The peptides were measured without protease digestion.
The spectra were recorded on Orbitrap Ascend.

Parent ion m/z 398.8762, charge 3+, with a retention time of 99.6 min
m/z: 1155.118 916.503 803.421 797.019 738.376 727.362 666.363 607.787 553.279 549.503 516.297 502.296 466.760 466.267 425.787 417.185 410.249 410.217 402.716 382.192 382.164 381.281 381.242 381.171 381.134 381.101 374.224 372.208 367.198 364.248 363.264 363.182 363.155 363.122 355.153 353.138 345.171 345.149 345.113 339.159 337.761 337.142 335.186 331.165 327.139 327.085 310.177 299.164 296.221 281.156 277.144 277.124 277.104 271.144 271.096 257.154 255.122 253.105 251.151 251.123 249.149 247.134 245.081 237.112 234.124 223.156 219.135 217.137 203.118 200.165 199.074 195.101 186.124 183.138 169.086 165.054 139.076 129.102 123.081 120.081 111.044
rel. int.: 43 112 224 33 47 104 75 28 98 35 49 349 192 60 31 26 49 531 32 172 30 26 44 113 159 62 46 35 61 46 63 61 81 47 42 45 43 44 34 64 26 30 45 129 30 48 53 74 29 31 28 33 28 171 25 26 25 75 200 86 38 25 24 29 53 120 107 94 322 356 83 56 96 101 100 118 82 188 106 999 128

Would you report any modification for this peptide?
No modification to report.

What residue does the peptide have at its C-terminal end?
Tyrosine (Y).

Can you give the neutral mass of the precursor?
It is 1193.607 Da, since (m/z − 1.00728) × 3 gives that value.

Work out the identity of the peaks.
120.081 imm F, 251.123 a2, 277.144 y4^2, 310.177 y2, 367.198 y3, 382.192 int MLH, 553.279 y4, 666.363 y5, 803.421 y6, 916.503 y7

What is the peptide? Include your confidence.
1) FMLHIWGKY 0.99

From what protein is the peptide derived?
Protein transport protein Sec61 subunit beta (SEC61B, P60468), residues 85 to 93.

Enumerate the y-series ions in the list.
y2, y3, y4, y5, y6 and y7.

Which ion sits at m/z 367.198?
For m/z 367.198, the assignment is y3: the last 3 residues (GKY), charge 1+.